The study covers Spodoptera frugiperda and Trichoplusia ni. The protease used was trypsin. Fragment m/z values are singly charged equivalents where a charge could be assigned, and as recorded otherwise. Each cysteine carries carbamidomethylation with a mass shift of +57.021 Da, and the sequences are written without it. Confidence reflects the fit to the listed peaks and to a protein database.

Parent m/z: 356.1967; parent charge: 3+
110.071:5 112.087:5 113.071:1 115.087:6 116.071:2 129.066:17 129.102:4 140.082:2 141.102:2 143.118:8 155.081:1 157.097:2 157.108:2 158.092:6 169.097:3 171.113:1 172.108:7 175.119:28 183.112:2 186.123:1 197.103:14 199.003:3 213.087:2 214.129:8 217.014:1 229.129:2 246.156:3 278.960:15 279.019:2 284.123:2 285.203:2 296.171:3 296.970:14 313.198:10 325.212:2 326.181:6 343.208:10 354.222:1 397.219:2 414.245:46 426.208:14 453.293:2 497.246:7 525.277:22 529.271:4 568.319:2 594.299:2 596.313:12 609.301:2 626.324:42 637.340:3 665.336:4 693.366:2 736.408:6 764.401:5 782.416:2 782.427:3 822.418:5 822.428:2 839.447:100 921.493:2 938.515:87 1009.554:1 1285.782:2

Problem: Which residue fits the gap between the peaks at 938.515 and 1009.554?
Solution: The spacing comes out at 71.039. That corresponds to alanine (A), residue mass 71.037.

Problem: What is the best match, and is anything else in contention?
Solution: GAVGRPDAPAR [very strong]

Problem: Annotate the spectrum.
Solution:
mz,ion
112.09,Imm-R-NH3
129.07,b(2)
129.10,int VG-CO
141.10,int AP-CO
143.12,int AV-CO
157.10,int VG
157.11,y(1)-H2O
158.09,y(1)-NH3
169.10,int AP
171.11,int AV
172.11,y(3)++
175.12,y(1)
213.09,int PD
214.13,int GR
229.13,y(2)-NH3
246.16,y(2)
284.12,int PDA
313.20,int VGR
326.18,y(3)-NH3
343.21,y(3)
397.22,y(4)-NH3
414.25,y(4)
426.21,int GRPD
529.27,y(5)
609.30,y(6)-NH3
626.32,y(6)
782.43,y(7)
822.42,y(8)-NH3
839.45,y(8)
921.49,y(9)-NH3
938.52,y(9)
1009.55,y(10)

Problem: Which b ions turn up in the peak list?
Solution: b2.

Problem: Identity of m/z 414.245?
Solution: The peak at m/z 414.245 comes from y(4), that is, the last 4 residues (APAR), charge 1+.

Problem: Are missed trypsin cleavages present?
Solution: None.

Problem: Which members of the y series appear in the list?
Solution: y1, y2, y3, y4, y5, y6, y7, y8, y9 and y10.